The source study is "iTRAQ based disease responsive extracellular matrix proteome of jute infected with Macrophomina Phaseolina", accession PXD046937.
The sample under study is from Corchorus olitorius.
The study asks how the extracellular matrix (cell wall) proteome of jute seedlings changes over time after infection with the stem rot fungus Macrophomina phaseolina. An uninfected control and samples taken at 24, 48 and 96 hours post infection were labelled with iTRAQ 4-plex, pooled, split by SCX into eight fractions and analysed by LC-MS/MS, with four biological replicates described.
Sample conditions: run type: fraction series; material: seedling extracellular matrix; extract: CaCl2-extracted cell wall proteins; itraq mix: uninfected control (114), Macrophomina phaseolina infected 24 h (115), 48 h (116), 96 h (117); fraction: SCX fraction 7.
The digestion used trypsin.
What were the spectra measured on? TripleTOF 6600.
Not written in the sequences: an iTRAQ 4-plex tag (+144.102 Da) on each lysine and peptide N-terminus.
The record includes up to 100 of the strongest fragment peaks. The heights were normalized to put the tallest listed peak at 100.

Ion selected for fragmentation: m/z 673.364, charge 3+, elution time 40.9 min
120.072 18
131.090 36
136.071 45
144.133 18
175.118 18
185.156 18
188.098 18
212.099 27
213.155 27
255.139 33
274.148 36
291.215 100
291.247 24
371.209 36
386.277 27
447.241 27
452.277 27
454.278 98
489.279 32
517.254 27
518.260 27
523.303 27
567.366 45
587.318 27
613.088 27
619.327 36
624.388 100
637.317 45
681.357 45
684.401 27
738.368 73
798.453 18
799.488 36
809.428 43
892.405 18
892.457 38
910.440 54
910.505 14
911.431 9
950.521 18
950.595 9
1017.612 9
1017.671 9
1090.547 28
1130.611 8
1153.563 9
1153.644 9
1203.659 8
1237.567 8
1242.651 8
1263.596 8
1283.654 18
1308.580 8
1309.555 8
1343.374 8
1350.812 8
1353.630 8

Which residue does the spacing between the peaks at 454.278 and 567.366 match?
It works out to 113.088, which fits leucine or isoleucine (L/I) (residue mass 113.084).

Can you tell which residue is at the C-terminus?
Lysine, symbol K.

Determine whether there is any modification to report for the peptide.
Nope.

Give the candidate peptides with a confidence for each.
EPFYGATLEELGLYK
Match probability: 0.99
Next best: nothing close

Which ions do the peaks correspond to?
y1 = 291.215 | y4 = 624.388 | y2 = 454.278 | b5 = 738.368 | b7 = 910.440 | b4 = 681.357 | y3 = 567.366 | b7-H2O = 892.457 | b1 = 274.148 | b2 = 371.209 | y7-H2O^2+ = 489.279 | b3 = 518.260 | b7 13C = 911.431 | b10-H2O = 1263.596

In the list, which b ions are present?
b1, b2, b3, b4, b5 and b7.

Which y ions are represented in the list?
y1, y2, y3 and y4.